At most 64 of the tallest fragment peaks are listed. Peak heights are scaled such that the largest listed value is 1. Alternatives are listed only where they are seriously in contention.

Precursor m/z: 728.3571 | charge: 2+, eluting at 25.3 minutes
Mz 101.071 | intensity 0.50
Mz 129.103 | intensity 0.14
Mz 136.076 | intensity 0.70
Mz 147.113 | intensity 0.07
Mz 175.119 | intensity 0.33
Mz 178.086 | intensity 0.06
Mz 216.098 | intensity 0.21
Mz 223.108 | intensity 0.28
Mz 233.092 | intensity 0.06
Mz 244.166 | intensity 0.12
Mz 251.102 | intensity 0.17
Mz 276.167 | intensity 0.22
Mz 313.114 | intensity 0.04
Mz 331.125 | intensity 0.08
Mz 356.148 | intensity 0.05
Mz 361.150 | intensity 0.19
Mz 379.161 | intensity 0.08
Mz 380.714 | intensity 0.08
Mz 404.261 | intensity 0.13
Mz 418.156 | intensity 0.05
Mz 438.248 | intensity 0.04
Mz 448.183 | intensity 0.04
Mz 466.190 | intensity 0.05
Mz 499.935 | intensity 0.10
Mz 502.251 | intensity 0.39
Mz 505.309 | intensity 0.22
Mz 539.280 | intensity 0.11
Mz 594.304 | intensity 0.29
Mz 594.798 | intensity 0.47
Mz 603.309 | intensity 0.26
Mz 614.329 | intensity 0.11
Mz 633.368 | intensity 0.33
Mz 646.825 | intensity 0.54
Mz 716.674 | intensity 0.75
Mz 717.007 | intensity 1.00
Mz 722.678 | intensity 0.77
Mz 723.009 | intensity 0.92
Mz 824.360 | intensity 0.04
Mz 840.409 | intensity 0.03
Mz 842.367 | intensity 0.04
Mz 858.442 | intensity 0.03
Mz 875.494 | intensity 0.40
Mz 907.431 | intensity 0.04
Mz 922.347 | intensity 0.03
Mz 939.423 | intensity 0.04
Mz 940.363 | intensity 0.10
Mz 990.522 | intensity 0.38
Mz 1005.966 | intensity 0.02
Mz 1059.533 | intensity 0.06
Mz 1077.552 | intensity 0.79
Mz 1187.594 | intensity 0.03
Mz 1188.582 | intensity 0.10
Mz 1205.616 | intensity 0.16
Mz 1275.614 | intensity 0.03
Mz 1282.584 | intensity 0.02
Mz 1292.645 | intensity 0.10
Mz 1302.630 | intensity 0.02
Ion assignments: 175.119 y(1)+ +R, 276.167 y(2)+ +T, 404.261 y(3)+ +K, 505.309 y(4)+ +T, 633.368 y(5)+ +Q, 875.494 y(7)+ +LE, 438.248 y(7)++, 990.522 y(8)+ +D, 1077.552 y(9)+ +S, 539.280 y(9)++, 1205.616 y(10)+ +Q, 603.309 y(10)++, 1292.645 y(11)+ +S, 646.825 y(11)++, 251.102 b(2)+ +YS, 379.161 b(3)+ +Q, 466.190 b(4)+ +S, 1059.533 y(9)-H2O+, 1187.594 y(10)-H2O+, 1188.582 y(10)-NH3+, 594.304 y(10)-H2O++, 594.798 y(10)-NH3++, 1275.614 y(11)-NH3+, 233.092 b(2)-H2O+, 361.150 b(3)-H2O+, 448.183 b(4)-H2O+, 223.108 a(2)+, 216.098 internal-SQ, 313.114 internal-QSD-H2O, 331.125 internal-QSD, 418.156 internal-SQSD, 101.071 imm(Q), 136.076 imm(Y)
Peptide: YSQSDLEQTKTR
P(correct): 99%
Alternatives: nothing close
Modifications: none | Calculated monoisotopic mass: 1454.7001 Da | Precursor mass error: -0.3 ppm | Intensity explained: 60% | Backbone bonds with an ion: 10 of 11 | Source protein: Structural maintenance of chromosomes protein 1A (Smc1a, Q9CU62) | Position in protein: 714-725 | Organism: Mus musculus | Precursor neutral mass: 1454.700 Da

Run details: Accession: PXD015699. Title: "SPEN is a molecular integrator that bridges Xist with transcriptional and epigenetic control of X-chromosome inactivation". organism=Mus musculus. Sample details: material: nuclear extract; extract: GFP-trap immunoprecipitate. Digest: trypsin. Acquisition: HCD on Q Exactive HF-X.